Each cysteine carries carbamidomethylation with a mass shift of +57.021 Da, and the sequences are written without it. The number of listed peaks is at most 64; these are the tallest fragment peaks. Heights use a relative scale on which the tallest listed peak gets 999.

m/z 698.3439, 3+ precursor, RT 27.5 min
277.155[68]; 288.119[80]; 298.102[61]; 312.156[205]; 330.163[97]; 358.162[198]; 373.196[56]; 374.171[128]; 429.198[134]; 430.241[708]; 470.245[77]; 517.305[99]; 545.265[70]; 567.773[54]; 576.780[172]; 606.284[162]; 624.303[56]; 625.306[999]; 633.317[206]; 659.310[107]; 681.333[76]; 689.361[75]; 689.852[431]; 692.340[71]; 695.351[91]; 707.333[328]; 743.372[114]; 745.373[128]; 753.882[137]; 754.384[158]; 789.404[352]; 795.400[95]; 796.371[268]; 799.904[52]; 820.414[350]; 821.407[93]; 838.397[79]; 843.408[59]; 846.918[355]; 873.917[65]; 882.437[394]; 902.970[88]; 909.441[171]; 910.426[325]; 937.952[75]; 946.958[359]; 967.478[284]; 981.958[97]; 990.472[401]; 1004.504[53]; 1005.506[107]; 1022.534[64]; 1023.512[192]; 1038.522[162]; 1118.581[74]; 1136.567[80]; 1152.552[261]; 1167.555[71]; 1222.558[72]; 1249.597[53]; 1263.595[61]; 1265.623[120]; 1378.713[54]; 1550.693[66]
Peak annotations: 430.241 [y4]; 545.265 [y5]; 659.310 [y6]; 796.371 [y7]; 909.441 [y8]; 1022.534 [y9]; 1136.567 [y10]; 1265.623 [y11]; 633.317 [y11^2+]; 1378.713 [y12]; 689.852 [y12^2+]; 753.882 [y13^2+]; 789.404 [y14^2+]; 846.918 [y15^2+]; 882.437 [y16^2+]; 946.958 [y17^2+]; 990.472 [y18^2+]; 330.163 [b3]; 1005.506 [y9-NH3]; 1118.581 [y10-H2O]; 624.303 [y11-H2O^2+]; 681.333 [y12-NH3^2+]; 745.373 [y13-NH3^2+]; 838.397 [y15-NH3^2+]; 873.917 [y16-NH3^2+]; 937.952 [y17-H2O^2+]; 981.958 [y18-NH3^2+]; 312.156 [b3-H2O]; 1167.555 [b11-NH3]; 692.340 [precursor-H2O^3+]; 288.119 [internal-SEA]; 754.384 [y13^2+ isotope]
ID: LSEADAQIENLLHNDPASR (0.99)
Modifications: none
Chemical formula: C87H141N27O33
Calculated mass: 2092.0185 Da
Precursor mass error: -4.1 ppm
Share of listed intensity explained: 53%
Bond coverage: 15 of 18
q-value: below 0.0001
Order not fixed by the main ion series: P16-R19

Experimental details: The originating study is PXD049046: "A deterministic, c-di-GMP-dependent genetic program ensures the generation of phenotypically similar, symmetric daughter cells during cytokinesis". The biological material was derived from Myxococcus xanthus. Experimental condition: material: cells; treatment: biotin 100 µM and cephalexin 35 µg/ml; time: 4 h; medium: 1% CTT liquid medium; extract: streptavidin enrichment of biotinylated proteins, on-bead tryptic digest. Digestion protease: trypsin. Fragmentation by HCD; spectra measured on Orbitrap Exploris 480.